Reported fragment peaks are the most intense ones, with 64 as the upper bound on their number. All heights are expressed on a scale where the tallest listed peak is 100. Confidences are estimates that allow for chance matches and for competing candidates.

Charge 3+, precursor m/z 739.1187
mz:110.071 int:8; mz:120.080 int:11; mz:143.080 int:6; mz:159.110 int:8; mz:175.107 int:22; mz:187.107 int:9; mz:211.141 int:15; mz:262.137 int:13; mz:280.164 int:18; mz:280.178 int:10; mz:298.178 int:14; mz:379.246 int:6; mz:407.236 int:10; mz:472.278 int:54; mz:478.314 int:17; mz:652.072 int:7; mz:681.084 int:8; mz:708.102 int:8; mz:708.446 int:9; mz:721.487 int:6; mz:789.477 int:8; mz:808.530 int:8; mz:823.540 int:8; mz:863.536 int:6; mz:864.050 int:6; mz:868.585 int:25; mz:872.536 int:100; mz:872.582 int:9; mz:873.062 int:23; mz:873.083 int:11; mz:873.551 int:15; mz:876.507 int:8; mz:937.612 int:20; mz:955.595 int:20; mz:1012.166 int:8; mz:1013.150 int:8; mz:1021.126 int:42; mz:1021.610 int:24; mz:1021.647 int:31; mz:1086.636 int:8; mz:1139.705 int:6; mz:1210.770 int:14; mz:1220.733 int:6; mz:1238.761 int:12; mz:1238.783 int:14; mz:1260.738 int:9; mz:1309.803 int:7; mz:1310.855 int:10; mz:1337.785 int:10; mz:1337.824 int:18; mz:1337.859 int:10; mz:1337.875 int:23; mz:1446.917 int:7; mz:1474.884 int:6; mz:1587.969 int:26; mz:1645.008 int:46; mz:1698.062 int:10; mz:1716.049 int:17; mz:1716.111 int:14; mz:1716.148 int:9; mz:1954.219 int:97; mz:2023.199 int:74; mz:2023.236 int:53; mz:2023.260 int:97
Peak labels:
175.107 y2
262.137 y3
472.278 y5
1260.738 y13
721.487 b6
868.585 b7
955.595 b8
478.314 b8++
1139.705 b10
1238.761 b11
1337.824 b12
1474.884 b13
1587.969 b14
1645.008 b15
872.536 b16++
1954.219 b18
1021.126 b19++
937.612 b8-H2O
1220.733 b11-H2O
863.536 b16-H2O++
864.050 b16-NH3++
2023.236 b19-H2O
1210.770 a11
159.110 internal SV-CO
187.107 internal SV
211.141 internal PL
280.164 internal PLS-H2O
298.178 internal PLS
407.236 internal VHLG
110.071 H immonium
120.080 F immonium
Sequence: KPRLLLFSPSVVHLGVPLSVG (very strong, 99%)
Chemical formula: C105H175N27O25; Precursor mass error: +4.1 ppm; Observed mass: 2214.334 Da; Residues whose order the peaks leave open: K1-L6, P9-S10, P17-L18, V20-G21

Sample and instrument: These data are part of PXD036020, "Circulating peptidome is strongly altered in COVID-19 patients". The specimen is from Homo sapiens. Conditions of this sample: material: citrate plasma; extract: peptides (anion exchange enrichment, C18 SPE); clinical group: severe COVID-19. No enzymatic digestion preceded the measurement of these peptides. MS instrument: Q Exactive Plus.